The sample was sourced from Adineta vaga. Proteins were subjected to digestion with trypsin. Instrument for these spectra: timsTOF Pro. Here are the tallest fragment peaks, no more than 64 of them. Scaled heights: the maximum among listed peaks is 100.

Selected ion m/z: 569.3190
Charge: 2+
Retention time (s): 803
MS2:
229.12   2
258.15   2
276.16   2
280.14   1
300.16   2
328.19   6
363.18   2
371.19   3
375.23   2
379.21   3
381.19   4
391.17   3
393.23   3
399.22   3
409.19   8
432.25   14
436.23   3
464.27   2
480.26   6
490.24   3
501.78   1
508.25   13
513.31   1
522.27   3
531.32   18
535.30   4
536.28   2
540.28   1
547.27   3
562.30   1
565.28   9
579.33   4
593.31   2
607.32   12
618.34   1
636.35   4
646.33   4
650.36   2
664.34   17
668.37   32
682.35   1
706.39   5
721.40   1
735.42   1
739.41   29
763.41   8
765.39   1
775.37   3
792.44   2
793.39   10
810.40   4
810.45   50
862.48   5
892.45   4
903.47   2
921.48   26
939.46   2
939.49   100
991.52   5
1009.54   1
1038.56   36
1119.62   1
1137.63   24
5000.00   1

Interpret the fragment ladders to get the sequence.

The precursor ion at m/z 569.3190 carries charge 2+, so its neutral mass is 1136.623 Da.

y fragments, read from the C-terminus, starting with one water and one proton (19.018):
y2 276.16: +257.14 = a gap that could be E + K, or R + T
y3 375.23: +99.07 = V
y4 432.25: +57.02 = G
y5 531.32: +99.07 = V
y6 668.37: +137.05 = H
y7 739.41: +71.04 = A
y8 810.45: +71.04 = A
y9 939.49: +129.04 = E
y10 1038.56: +99.07 = V
How far from the last y ion to MH+? 99.07 = V

b fragments, read from the N-terminus, starting with one proton (1.007):
b? 328.19: +327.18 = a stretch that the mass alone does not identify
b? 399.22: +71.03 = A
b? 607.32: +208.10 = a gap that could be A + H
b? 706.39: +99.07 = V
b? 763.41: +57.02 = G
b? 862.48: +99.07 = V
b? 991.52: +129.04 = E
MH+ - H2O - last b ion: 128.10 = K

Calculated mass 1136.619 Da; matched peptide VVEAAHVGVEK.

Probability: 0.99
Assigned peaks:
229.12 internal VE
258.15 y2-H2O
276.16 y2
280.14 internal AAH
300.16 internal VEA
328.19 b3
371.19 internal VEAA
375.23 y3
379.21 internal AAHV
393.23 internal HVGV
399.22 b4
409.19 internal EAAH
432.25 y4
513.31 y5-H2O
531.32 y5
579.33 a6
607.32 b6
650.36 y6-H2O
668.37 y6
706.39 b7
721.40 y7-H2O
735.42 a8
739.41 y7
763.41 b8
792.44 y8-H2O
810.45 y8
862.48 b9
921.48 y9-H2O
939.49 y9
991.52 b10
1038.56 y10
1137.63 parent